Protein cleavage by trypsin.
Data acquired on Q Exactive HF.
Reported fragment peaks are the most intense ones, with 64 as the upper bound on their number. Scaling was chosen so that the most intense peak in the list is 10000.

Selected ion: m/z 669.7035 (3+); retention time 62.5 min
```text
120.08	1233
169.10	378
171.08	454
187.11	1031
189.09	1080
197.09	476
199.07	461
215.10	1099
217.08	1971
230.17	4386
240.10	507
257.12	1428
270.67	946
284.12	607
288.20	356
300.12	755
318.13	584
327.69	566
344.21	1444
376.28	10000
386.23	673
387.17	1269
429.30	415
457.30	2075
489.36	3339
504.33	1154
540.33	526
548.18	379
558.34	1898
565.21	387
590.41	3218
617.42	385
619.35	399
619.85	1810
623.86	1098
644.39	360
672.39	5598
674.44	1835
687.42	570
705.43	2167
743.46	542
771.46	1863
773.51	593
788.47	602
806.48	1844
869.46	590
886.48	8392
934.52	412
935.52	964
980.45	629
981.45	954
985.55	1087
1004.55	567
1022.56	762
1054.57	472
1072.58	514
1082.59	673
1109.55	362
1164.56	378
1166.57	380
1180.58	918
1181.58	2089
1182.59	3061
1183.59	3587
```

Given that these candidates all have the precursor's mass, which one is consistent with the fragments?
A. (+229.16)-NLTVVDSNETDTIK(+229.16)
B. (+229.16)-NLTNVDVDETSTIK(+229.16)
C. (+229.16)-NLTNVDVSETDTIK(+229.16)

C, which is (+229.16)-NLTNVDVSETDTIK(+229.16). Ion matches (b and y): 10 for A, 11 for B and 15 for C.

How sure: 99%
Assigned peaks:
- 376.28: y(1)
- 886.48: b(6)
- 672.39: b(4)
- 230.17: intact tag
- 489.36: y(2)
- 590.41: y(3)
- 705.43: y(4)
- 457.30: b(2)
- 217.08: internal-SE
- 558.34: b(3)
- 771.46: b(5)
- 806.48: y(5)
- 344.21: b(1)
- 215.10: internal-VD
- 985.55: b(7)
- 189.09: internal-SE-CO
- 187.11: internal-VS
- 935.52: y(6)
- 1022.56: y(7)
- 300.12: internal-SET-H2O
- 788.47: y(5)-H2O
- 869.46: b(6)-NH3
- 318.13: internal-SET
- 687.42: y(4)-H2O
- 1004.55: y(7)-H2O
- 743.46: a(5)
- 540.33: b(3)-H2O
- 1072.58: b(8)
- 1054.57: b(8)-H2O
- 199.07: internal-SE-H2O
- 429.30: a(2)
- 169.10: internal-VS-H2O
- 644.39: a(4)